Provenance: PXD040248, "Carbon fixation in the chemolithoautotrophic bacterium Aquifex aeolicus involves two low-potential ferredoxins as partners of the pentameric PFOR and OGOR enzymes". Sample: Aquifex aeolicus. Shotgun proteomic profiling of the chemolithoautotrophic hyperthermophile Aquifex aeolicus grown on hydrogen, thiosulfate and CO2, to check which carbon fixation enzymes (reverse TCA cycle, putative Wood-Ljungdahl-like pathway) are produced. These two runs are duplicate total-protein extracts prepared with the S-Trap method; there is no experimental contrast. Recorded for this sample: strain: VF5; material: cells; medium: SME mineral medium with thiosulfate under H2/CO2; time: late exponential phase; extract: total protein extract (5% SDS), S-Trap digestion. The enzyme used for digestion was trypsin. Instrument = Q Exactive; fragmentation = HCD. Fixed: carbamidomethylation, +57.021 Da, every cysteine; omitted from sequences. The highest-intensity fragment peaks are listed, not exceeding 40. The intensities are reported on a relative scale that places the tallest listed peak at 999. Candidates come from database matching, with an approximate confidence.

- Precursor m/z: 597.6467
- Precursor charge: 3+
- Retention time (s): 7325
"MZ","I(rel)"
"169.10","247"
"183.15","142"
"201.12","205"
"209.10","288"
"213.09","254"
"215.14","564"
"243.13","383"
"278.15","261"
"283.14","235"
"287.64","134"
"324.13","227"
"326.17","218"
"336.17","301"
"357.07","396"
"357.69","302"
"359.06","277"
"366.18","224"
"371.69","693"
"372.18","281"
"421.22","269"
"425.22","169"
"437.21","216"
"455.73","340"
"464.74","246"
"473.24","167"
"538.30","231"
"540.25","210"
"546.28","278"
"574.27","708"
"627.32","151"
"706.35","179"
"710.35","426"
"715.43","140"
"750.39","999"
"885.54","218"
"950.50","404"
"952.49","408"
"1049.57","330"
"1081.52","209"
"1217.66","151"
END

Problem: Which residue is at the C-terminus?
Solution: K, lysine.

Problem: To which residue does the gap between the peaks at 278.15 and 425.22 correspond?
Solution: The observed gap, 147.07, agrees with the residue mass of phenylalanine (F), 147.07.

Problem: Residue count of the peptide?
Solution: Length: 16 residues.

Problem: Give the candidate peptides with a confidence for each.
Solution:
#1 AHDIHPAVSIPDLFMK	near certain

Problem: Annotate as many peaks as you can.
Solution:
169.10: internal PA
201.12: internal SI
209.10: b2
213.09: internal PD
278.15: y2
287.64: b5 2+
324.13: b3
326.17: internal IPD
336.17: b6 2+
366.18: internal HDI
371.69: b7 2+
421.22: b8 2+
425.22: y3
437.21: b4
455.73: b9-H2O 2+
464.74: b9 2+
473.24: internal PDLF
538.30: y4
546.28: a5
574.27: b5
627.32: b12 2+
750.39: y6
950.50: y8
1049.57: y9
1217.66: y11
Further peaks fit a co-eluting peptide: LEELGIMFDK [z=2] - b2 243.13, y4 540.25, y6 710.35, y8 952.49, y9 1081.52